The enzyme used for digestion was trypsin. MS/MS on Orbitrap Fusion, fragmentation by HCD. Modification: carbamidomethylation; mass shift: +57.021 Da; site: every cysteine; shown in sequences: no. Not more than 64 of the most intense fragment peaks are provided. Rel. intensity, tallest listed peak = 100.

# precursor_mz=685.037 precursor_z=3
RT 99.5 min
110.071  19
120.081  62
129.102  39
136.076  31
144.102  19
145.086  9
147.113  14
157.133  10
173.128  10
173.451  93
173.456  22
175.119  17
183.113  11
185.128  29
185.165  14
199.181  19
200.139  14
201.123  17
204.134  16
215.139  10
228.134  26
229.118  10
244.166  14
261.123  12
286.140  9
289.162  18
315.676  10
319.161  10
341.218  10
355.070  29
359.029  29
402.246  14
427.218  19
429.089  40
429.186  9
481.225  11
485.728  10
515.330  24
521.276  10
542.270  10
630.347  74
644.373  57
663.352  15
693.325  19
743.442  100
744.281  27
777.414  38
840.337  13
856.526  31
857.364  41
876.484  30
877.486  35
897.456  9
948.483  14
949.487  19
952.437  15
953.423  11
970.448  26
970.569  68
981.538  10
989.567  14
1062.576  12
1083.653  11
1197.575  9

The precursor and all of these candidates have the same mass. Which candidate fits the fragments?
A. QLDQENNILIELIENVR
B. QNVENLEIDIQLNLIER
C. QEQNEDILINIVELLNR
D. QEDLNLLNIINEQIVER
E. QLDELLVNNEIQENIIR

Chosen: C (QEQNEDILINIVELLNR). Number of matched b and y ions: 4 for A, 2 for B, 14 for C, 2 for D and 3 for E.

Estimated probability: 99%
Fragment assignments: [(145.086, "y(2)^2+"), (175.119, "y(1)"), (289.162, "y(2)"), (341.218, "internal LIN"), (402.246, "y(3)"), (515.330, "y(4)"), (644.373, "y(5)"), (743.442, "y(6)"), (744.281, "b(6)"), (840.337, "b(7)-NH3"), (856.526, "y(7)"), (857.364, "b(7)"), (952.437, "b(8)-H2O"), (953.423, "b(8)-NH3"), (970.448, "b(8)"), (970.569, "y(8)"), (1083.653, "y(9)"), (1197.575, "b(10)")]
Likely co-fragmented peptide: IAAPYFLGDLIVFPTLDGK/3 at m/z 684.05, with y(1) 147.113, b(2) 185.128, y(2) 204.134, y(3) 319.161, y(6) 630.347, b(6) 663.352, y(7) 777.414, y(8) 876.484, b(9) 948.483, y(9) 989.567